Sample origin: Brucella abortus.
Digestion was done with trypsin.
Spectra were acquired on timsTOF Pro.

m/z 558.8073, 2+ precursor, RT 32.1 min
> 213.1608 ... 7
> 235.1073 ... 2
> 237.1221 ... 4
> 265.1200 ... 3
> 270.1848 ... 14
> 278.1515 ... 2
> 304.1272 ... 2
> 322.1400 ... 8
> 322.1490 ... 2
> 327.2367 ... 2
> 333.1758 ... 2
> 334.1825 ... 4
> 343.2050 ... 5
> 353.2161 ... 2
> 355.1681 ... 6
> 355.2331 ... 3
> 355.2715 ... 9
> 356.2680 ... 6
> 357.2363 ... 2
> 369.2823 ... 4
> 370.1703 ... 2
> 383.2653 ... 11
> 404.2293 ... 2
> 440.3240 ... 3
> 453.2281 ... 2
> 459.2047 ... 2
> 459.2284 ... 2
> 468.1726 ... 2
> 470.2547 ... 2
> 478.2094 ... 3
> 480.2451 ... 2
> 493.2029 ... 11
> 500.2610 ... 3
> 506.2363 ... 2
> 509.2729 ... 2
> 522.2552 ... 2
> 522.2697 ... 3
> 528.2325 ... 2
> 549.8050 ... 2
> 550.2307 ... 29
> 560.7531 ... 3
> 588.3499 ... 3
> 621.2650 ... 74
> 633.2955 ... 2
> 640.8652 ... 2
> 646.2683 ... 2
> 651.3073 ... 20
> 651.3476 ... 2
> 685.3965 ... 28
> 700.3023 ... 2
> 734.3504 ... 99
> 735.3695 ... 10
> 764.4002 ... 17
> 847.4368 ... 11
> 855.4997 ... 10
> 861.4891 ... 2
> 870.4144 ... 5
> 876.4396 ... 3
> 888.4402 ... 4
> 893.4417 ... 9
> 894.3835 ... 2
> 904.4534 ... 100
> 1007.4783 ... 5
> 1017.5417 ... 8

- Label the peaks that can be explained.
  {"904.4534": "y9", "734.3504": "y7", "621.2650": "y6", "550.2307": "y5", "270.1848": "b3", "493.2029": "y4", "847.4368": "y8", "383.2653": "b4", "355.2715": "a4", "1017.5417": "y10", "213.1608": "b2", "500.2610": "y10-H2O²⁺", "355.2331": "GILA internal", "509.2729": "y10²⁺", "333.1758": "y3", "549.8050": "p-H2O²⁺"}

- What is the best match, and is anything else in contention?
  VLGILAGC(cam)GEK [high, 99%]

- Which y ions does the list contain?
  y3, y4, y5, y6, y7, y8, y9 and y10.

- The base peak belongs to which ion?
  m/z 904.4534 is y9: the last 9 residues (GILAGCGEK), charge 1+.

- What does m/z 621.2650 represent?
  That's y6 at m/z 621.2650, in other words the last 6 residues (AGCGEK), charge 1+.

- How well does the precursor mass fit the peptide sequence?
  The theoretical m/z is 558.8077, which gives an error of -0.7 ppm.